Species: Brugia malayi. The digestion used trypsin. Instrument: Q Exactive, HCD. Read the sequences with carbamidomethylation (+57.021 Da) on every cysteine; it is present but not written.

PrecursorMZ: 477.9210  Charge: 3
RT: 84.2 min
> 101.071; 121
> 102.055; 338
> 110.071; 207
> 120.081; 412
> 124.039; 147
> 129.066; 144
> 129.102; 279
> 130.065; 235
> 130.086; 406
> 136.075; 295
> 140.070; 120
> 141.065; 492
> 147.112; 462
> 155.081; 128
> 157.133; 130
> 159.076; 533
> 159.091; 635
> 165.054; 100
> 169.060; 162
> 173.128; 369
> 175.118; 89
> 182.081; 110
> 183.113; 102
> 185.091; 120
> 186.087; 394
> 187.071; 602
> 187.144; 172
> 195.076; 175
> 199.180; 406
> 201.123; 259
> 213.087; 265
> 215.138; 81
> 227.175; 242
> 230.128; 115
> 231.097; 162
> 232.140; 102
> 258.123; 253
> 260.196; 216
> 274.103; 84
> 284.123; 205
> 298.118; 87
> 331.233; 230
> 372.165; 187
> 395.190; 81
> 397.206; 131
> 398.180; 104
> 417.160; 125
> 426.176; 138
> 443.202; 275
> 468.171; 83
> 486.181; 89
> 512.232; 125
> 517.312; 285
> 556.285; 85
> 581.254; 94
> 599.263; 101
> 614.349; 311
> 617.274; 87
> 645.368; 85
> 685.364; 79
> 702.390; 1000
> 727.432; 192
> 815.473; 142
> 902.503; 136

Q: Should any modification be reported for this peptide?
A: Negative.

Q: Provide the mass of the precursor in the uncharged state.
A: Using (m/z − 1.00728) × 3, the mass is 1430.741 Da.

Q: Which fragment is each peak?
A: y1 (147.11) | y2 (260.20) | y3 (331.23) | y4 (517.31) | y5 (645.37) | y6 (702.39) | y7 (815.47) | y8 (902.50) | b2 (187.07) | b4 (417.16) | b6 (617.27) | y1-H2O (129.10) | y1-NH3 (130.09) | y6-NH3 (685.36) | b2-H2O (169.06) | b5-H2O (512.23) | b6-H2O (599.26) | a2 (159.08) | int. IS-CO (173.13) | int. IS-H2O (183.11) | int. GQ (186.09) | int. TI-CO (187.14) | int. IS (201.12) | int. ET-H2O (213.09) | int. TI (215.14) | int. WA-CO (230.13) | int. ET (231.10) | int. WA (258.12) | int. GQW (372.17) | int. GQWA (443.20) | immonium Q (101.07) | immonium E (102.06) | immonium W (159.09)

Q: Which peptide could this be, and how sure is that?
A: GEETISIGQWAIK
Assignment confidence: very high, 99%

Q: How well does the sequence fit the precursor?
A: From the calculated m/z, 477.9208, an error of +0.4 ppm follows.

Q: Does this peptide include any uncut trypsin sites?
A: None.